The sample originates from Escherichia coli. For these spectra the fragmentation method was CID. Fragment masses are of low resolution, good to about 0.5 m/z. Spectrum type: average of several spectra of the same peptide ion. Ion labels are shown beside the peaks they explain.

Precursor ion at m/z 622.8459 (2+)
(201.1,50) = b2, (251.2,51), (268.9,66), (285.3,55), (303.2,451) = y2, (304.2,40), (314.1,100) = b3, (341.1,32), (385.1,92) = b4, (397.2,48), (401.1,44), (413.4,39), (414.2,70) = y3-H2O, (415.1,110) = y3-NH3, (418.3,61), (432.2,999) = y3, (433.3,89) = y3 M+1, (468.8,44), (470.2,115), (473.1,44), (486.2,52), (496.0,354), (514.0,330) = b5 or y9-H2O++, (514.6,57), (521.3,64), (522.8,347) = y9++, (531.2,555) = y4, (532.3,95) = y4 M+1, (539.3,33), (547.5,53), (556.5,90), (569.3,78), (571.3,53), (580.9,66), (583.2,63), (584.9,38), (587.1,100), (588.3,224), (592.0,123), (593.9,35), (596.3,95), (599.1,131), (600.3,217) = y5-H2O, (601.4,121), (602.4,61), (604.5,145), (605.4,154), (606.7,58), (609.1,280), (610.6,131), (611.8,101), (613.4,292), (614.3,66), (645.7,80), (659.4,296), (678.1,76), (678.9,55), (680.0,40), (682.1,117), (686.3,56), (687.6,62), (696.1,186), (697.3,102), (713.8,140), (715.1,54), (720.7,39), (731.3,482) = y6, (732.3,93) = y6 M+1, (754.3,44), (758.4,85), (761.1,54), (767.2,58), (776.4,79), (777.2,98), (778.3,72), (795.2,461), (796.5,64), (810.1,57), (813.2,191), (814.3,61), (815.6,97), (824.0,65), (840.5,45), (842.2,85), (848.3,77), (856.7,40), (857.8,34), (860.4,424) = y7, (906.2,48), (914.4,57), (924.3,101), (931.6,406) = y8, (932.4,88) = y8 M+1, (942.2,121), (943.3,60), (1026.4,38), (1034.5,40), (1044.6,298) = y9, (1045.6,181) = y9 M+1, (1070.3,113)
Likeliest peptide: TVLAELSVEQR
Probability: 99%
Chemical formula: C53H93N15O19 | Monoisotopic mass: 1243.6772 Da | Share of listed intensity explained: 43% | Backbone bonds with an ion: 7 of 10 | Residues whose order the peaks leave open: T1-V2, L6-S7, Q10-R11